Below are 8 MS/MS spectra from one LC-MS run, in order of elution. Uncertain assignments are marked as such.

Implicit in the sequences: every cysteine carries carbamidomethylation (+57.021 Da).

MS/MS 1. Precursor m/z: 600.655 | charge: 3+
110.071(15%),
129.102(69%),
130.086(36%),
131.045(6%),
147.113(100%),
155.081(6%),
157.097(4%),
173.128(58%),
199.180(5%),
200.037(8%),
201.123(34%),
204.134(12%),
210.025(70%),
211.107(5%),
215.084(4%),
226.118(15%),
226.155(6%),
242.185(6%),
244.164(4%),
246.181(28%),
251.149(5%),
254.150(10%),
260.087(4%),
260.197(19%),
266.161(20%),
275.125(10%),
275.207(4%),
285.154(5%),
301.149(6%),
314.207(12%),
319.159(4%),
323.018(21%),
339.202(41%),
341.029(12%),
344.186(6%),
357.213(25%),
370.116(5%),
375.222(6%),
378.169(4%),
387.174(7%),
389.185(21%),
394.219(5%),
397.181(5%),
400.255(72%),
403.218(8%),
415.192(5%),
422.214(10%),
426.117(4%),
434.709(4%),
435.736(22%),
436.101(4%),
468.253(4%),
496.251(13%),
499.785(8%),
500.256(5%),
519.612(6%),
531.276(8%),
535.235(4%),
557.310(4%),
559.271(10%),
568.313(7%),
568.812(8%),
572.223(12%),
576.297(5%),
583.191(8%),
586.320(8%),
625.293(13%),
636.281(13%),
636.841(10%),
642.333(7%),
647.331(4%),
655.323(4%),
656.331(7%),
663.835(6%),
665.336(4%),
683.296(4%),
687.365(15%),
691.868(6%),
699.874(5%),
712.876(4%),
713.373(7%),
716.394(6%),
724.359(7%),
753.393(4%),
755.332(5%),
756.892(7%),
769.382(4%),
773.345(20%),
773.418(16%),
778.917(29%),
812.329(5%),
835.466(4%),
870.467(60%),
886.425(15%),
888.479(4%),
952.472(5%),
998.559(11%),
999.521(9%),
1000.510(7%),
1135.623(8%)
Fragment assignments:
147.113  y1 +K
246.181  y2 +V
375.222  y3 +E
716.394  y7
773.418  y8 +G
870.467  y9 +P
435.736  y9^2+
998.559  y10 +K
499.785  y10^2+
1135.623  y11 +H
568.313  y11^2+
636.841  y12^2+ +H
778.917  y15^2+ +GNI
519.612  y15^3+
835.466  y16^2+ +L
557.310  y16^3+
131.045  b1 +[+43.0058]-S
301.149  b3 +LG
415.192  b4 +N
665.336  b6 +IH
663.835  b13^2+
713.373  b14^2+ +V
129.102  y1-H2O
130.086  y1-NH3
357.213  y3-H2O
226.118  b2-H2O
397.181  b4-H2O
647.331  b6-H2O
655.323  b13-NH3^2+
769.382  b15-NH3^2+
285.154  internal-LGN
403.218  internal-HHK
422.214  internal-GNIH
496.251  internal-PGGGQV
110.071  imm. H
568.812  y11^2+ M+1
Proposed sequence: [+43.0058]-SLGNIHHKPGGGQVEVK
Est. probability: 0.99

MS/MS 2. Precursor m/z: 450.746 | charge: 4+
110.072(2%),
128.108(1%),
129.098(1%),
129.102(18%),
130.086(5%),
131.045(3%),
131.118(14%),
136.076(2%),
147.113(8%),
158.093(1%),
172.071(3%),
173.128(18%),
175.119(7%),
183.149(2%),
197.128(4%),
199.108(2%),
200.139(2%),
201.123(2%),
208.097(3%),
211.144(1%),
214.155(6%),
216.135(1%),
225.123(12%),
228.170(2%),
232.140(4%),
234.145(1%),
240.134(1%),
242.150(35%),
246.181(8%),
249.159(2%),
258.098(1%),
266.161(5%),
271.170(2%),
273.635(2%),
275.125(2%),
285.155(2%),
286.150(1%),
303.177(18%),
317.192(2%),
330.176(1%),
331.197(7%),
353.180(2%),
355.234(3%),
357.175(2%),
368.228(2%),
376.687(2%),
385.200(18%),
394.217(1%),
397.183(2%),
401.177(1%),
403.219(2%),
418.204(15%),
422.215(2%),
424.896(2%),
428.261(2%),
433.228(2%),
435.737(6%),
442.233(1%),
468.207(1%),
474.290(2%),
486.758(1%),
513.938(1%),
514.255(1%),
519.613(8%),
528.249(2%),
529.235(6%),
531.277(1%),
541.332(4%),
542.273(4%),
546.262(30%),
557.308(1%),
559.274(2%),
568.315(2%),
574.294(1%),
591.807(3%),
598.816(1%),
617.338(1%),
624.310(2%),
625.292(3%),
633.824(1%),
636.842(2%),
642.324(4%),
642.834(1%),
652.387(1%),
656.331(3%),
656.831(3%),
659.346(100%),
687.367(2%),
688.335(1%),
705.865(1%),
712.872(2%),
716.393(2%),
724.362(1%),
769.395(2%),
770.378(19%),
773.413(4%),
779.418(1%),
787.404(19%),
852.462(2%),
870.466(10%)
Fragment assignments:
147.113  y1 +K
246.181  y2 +V
474.290  y4 +VE
716.393  y7 +GGQ
773.413  y8 +G
870.466  y9 +P
435.737  y9^2+
568.315  y11^2+ +HK
636.842  y12^2+ +H
424.896  y12^3+
519.613  y15^3+ +GNI
557.308  y16^3+ +L
131.045  b1 +[+43.0058]-S
129.102  y1-H2O
130.086  y1-NH3
228.170  y2-H2O
852.462  y9-H2O
397.183  b4-H2O
216.135  a2
110.072  imm. H
Proposed sequence: [+43.0058]-SLGNIHHKPGGGQVEVK
Est. probability: 0.90

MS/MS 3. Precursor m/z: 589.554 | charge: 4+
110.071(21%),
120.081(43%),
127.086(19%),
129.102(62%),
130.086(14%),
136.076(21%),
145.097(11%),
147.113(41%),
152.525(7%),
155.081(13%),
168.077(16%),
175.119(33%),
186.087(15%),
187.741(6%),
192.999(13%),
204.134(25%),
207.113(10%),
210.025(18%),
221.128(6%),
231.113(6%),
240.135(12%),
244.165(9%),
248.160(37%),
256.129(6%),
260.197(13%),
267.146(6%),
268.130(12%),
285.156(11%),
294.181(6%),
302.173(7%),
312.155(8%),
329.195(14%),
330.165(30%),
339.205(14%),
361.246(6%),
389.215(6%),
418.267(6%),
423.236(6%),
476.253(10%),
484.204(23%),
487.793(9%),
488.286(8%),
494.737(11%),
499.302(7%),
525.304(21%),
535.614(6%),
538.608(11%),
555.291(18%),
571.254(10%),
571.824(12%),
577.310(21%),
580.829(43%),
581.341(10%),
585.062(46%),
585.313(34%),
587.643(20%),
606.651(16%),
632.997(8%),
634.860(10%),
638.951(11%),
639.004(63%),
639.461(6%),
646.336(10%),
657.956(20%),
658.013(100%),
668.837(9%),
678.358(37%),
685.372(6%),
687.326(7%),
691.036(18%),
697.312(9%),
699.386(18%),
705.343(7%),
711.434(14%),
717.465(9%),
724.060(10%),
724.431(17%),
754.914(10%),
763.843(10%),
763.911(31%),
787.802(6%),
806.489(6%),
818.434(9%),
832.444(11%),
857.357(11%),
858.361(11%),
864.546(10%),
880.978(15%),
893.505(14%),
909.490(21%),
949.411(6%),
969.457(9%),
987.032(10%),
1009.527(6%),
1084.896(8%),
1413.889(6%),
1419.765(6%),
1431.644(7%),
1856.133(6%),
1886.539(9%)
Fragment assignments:
175.119  y1 +R
329.195  y3 +PG
499.302  y5 +GL
634.860  y11^2+
555.291  y14^3+ +HEE
587.643  y15^3+ +P
606.651  y16^3+ +G
639.004  y17^3+ +P
658.013  y18^3+ +G
691.036  y19^3+ +V
724.060  y20^3+ +V
186.087  b2 +QG
285.156  b3 +V
168.077  b2-H2O
267.146  b3-H2O
268.130  b3-NH3
423.236  b5-H2O
577.310  b7-H2O
585.062  p-H2O^4+
585.313  p-NH3^4+
110.071  imm. H
136.076  imm. Y
Proposed sequence: QGVVGPGPHEEQRPYPQGLPGR
Est. probability: 0.90

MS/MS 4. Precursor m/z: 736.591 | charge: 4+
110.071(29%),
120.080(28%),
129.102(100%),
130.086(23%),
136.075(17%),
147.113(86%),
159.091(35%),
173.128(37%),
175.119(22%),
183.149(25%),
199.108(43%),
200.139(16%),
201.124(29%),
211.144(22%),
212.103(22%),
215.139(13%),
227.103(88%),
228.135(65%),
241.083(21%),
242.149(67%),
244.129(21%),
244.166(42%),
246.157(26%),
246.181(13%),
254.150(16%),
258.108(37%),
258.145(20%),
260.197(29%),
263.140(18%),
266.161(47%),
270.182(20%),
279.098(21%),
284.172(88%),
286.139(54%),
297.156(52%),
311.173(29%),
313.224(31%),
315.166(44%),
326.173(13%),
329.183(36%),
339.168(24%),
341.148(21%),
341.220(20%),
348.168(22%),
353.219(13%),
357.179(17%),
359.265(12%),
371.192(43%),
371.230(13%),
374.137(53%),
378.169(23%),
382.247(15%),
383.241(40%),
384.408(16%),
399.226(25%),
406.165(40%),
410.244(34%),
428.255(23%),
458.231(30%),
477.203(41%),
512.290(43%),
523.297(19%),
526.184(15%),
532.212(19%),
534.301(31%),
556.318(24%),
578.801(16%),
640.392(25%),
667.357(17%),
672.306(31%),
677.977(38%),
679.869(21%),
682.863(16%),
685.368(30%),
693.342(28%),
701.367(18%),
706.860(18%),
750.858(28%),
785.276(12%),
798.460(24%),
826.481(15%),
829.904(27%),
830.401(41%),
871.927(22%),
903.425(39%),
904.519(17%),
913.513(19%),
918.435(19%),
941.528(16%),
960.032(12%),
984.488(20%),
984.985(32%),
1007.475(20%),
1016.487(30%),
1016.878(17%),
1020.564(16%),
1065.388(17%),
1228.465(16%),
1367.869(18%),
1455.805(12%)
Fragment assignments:
147.113  y1 +K
284.172  y2 +H
383.241  y3 +V
512.290  y4 +E
357.179  y8^3+
578.801  y9^2+ +S
228.135  b3 +AGV
315.166  b4 +S
428.255  b5 +L
556.318  b6 +Q
129.102  y1-H2O
130.086  y1-NH3
266.161  y2-H2O
297.156  b4-H2O
410.244  b5-H2O
200.139  a3
244.129  internal-GVS
311.173  internal-SLQ-H2O
329.183  internal-SLQ
341.148  internal-NPE
371.192  internal-LQE
374.137  internal-PEM[+15.9949]
532.212  internal-PEM[+15.9949]GT
110.071  imm. H
159.091  imm. W
Proposed sequence: AGVSLQELNPEM[+15.9949]GTDNDSENWKEVHK
Est. probability: 0.90

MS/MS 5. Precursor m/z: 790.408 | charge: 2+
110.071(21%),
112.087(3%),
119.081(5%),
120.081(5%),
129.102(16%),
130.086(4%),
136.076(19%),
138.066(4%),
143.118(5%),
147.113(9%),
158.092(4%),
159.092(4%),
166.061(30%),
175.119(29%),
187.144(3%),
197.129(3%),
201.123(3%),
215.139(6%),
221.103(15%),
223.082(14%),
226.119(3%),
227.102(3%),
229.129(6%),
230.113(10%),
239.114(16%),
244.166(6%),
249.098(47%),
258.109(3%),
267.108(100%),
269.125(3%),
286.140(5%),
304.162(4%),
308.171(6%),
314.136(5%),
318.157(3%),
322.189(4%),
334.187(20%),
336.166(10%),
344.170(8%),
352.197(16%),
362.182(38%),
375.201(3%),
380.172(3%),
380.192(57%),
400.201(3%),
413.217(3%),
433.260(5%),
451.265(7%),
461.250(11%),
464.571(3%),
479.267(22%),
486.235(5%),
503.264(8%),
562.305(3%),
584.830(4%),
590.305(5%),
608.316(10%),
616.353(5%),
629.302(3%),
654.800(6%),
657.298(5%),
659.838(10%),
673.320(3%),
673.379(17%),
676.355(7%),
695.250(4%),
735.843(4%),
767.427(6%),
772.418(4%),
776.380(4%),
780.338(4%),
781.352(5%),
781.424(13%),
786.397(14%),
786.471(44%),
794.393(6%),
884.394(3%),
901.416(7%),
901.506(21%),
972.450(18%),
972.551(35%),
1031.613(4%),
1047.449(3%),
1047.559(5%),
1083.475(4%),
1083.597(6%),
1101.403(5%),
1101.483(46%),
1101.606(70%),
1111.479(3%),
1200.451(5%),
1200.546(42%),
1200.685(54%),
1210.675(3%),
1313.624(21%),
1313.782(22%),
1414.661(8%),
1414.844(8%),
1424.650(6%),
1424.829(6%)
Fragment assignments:
175.119  y1 +R
304.162  y2 +E
375.201  y3 +A
503.264  y4 +Q
267.108  b2 +HE
380.192  b3 +L
479.267  b4 +V
158.092  y1-NH3
486.235  y4-NH3
249.098  b2-H2O
362.182  b3-H2O
461.250  b4-H2O
239.114  a2
352.197  a3
451.265  a4
110.071  imm. H
112.087  imm. R-NH3
Proposed sequence: HELVEADIAVQAER
Est. probability: 0.99

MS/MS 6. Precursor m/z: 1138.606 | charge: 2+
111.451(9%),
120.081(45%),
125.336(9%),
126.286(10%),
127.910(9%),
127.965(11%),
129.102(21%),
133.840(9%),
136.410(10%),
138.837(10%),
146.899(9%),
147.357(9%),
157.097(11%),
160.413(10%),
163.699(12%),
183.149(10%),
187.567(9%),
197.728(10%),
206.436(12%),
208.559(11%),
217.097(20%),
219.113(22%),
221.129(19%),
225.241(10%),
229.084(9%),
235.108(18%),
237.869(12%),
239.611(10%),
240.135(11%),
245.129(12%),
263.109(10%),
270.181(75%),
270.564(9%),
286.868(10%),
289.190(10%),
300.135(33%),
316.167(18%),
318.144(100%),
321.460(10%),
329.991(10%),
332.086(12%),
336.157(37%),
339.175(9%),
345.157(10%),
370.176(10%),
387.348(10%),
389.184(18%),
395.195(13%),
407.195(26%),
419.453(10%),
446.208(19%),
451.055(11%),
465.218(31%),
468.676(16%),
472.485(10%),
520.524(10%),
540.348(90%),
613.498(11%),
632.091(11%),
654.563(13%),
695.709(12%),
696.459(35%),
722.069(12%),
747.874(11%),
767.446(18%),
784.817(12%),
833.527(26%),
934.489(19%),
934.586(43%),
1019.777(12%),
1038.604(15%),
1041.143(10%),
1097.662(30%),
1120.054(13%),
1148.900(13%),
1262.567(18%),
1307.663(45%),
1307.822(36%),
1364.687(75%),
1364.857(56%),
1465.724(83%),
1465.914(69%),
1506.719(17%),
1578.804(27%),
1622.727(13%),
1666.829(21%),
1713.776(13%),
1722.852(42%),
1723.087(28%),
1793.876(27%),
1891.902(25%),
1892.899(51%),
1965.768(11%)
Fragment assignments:
540.348  y5
235.108  b2 +FS
336.157  b3 +T
217.097  b2-H2O
318.144  b3-H2O
465.218  b4-H2O
120.081  imm. F
Proposed sequence: FSTFAGSITGPLYTHRPPITI
Est. probability: 0.60

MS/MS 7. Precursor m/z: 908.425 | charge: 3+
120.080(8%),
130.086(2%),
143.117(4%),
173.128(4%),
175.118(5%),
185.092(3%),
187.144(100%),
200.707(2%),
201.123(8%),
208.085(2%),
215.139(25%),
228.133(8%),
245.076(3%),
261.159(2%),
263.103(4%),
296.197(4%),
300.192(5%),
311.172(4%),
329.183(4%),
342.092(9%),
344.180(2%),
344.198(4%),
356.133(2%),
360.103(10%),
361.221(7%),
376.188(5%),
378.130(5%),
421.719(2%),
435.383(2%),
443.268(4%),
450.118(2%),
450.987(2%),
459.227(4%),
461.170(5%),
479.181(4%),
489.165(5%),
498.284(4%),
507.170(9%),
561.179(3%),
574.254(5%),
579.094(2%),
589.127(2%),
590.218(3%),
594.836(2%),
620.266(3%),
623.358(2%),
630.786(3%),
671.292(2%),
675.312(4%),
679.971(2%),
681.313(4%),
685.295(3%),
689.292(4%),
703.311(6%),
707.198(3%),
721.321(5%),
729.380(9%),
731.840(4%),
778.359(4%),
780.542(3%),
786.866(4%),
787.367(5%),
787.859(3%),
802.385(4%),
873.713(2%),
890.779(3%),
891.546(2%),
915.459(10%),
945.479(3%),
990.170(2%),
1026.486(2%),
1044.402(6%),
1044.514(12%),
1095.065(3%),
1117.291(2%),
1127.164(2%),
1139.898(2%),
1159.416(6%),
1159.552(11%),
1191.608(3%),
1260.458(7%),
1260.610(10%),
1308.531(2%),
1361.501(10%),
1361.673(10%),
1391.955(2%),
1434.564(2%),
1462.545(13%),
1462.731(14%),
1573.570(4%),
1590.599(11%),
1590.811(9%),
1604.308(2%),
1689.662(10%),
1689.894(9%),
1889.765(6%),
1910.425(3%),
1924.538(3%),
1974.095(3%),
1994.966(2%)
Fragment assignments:
175.118  y1 +R
361.221  y3 +SV
498.284  y4 +H
630.786  y12^2+
681.313  y13^2+ +T
215.139  b2 +TI
344.180  b3 +E
344.198  y3-NH3
187.144  a2
300.192  internal-TVV
311.172  internal-VQT-H2O
329.183  internal-VQT
342.092  internal-EDD-H2O
360.103  internal-EDD
376.188  internal-DFI
378.130  internal-DDF
507.170  internal-EDDF
120.080  imm. F
Proposed sequence: TIEDDFITVVQTTTDEGESGSHSVR
Est. probability: 0.90

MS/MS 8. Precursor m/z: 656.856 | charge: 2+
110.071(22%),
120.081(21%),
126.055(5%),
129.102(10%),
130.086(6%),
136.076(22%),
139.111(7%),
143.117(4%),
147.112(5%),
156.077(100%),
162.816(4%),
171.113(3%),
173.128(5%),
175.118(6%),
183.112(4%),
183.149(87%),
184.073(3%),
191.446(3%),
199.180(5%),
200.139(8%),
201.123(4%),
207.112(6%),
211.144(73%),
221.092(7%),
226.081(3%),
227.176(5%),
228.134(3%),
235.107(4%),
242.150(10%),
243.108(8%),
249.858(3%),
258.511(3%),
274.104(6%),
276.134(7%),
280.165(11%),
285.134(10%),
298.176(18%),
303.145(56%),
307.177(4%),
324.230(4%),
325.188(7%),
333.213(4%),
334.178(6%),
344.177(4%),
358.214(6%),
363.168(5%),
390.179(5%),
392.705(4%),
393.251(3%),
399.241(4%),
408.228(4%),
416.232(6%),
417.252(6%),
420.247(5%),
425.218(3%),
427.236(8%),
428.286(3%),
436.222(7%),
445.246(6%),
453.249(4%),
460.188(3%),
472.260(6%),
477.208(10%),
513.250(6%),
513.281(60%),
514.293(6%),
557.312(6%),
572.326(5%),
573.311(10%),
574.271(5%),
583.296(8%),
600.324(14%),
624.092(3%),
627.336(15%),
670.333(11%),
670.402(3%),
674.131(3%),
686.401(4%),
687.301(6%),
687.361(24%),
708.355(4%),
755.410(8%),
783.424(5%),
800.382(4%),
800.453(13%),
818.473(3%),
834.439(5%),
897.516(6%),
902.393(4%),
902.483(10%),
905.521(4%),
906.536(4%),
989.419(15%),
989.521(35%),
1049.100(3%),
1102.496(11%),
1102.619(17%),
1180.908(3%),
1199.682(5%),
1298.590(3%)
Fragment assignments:
156.077  y1 +H
303.145  y2 +F
416.232  y3 +L
513.281  y4 +P
627.336  y5 +N
600.324  y10^2+
211.144  b2 +IP
324.230  b3 +L
285.134  y2-H2O
393.251  b4-H2O
183.149  a2
173.128  internal-LS-CO
183.112  internal-LS-H2O
201.123  internal-LS
207.112  internal-SF-CO
235.107  internal-SF
243.108  internal-QN
276.134  internal-FQ
280.165  internal-PLS-H2O
298.176  internal-PLS
325.188  internal-NPL
358.214  internal-PLF
363.168  internal-SFQ
390.179  internal-FQN
445.246  internal-PLSF
453.249  internal-QNPL
472.260  internal-NPLF
477.208  internal-SFQN
110.071  imm. H
120.081  imm. F
Proposed sequence: IPLSFQNPLFH
Est. probability: 0.99

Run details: Species: Homo sapiens. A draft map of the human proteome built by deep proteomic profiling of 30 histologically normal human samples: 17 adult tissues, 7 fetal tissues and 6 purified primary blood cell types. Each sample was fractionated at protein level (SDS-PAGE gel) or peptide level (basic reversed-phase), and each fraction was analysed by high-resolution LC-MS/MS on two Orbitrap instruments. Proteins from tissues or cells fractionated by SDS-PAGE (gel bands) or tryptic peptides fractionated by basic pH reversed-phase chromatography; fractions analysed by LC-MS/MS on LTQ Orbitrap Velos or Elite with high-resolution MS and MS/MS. For these spectra the fragmentation method was HCD.